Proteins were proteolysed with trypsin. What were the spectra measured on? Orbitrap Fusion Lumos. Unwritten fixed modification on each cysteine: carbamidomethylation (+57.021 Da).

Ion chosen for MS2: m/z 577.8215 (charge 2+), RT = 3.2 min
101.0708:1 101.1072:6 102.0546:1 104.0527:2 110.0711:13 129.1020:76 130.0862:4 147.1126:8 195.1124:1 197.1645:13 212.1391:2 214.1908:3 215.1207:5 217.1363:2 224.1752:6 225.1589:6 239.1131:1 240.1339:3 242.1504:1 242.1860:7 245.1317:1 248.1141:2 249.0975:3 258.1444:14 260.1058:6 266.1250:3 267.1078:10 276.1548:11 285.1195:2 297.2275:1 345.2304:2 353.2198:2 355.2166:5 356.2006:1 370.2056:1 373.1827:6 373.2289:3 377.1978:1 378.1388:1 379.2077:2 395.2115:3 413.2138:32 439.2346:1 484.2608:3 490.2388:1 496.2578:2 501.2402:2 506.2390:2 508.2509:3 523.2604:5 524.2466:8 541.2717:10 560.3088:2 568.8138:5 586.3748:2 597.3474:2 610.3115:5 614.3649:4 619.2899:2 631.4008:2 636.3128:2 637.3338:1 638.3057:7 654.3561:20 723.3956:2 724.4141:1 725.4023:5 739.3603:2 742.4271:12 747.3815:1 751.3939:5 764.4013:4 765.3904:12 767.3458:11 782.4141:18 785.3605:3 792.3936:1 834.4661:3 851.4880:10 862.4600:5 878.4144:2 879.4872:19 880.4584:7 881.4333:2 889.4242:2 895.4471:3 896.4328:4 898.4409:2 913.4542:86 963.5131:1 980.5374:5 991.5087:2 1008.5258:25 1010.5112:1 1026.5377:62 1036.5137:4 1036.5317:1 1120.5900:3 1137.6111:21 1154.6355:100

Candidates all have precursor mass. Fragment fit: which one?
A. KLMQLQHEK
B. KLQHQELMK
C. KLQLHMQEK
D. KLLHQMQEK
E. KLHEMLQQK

Answer: A

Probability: 0.99
Fragment ions: {"101.0708": "imm(Q)", "101.1072": "a1", "102.0546": "imm(E)", "104.0527": "imm(M)", "110.0711": "imm(H)", "129.1020": "y1-H2O", "130.0862": "y1-NH3", "147.1126": "y1", "214.1908": "a2", "217.1363": "internal-LM-CO", "224.1752": "b2-H2O", "225.1589": "b2-NH3", "239.1131": "internal-HE-CO", "242.1504": "internal-QL", "242.1860": "b2", "245.1317": "internal-LM", "249.0975": "internal-HE-H2O", "258.1444": "y2-H2O", "260.1058": "internal-MQ", "266.1250": "internal-QH", "267.1078": "internal-HE", "276.1548": "y2", "345.2304": "a3", "355.2166": "b3-H2O", "356.2006": "b3-NH3", "370.2056": "internal-QLQ", "373.2289": "b3", "379.2077": "internal-LQH", "413.2138": "y3", "484.2608": "b4-NH3", "496.2578": "b8-NH3++", "508.2509": "internal-LQHE", "523.2604": "y4-H2O", "524.2466": "y4-NH3", "541.2717": "y4", "568.8138": "precursor-H2O++", "586.3748": "a5", "597.3474": "b5-NH3", "614.3649": "b5", "637.3338": "y5-NH3", "654.3561": "y5", "724.4141": "b6-H2O", "725.4023": "b6-NH3", "742.4271": "b6", "764.4013": "y6-H2O", "765.3904": "y6-NH3", "782.4141": "y6", "851.4880": "a7", "862.4600": "b7-NH3", "879.4872": "b7", "895.4471": "y7-H2O", "896.4328": "y7-NH3", "913.4542": "y7", "980.5374": "a8", "991.5087": "b8-NH3", "1008.5258": "b8", "1026.5377": "y8", "1154.6355": "precursor"}